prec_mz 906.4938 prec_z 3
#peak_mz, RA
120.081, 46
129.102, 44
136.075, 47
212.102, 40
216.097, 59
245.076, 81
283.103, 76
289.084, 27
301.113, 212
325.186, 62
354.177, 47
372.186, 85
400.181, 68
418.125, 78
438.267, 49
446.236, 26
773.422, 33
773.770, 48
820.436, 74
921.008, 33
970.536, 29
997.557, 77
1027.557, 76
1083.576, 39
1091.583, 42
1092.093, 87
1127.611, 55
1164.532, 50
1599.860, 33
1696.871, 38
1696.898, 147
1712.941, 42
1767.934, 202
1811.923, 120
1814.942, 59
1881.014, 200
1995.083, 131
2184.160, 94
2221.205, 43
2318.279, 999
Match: unassigned
Precursor neutral mass: 2716.460 Da

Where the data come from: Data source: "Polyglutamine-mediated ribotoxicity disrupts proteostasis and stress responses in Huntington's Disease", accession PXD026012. Organisms in this study: Homo sapiens and Mus musculus. Proteins were digested with trypsin. Note that fragments of known charge are reported as if singly charged.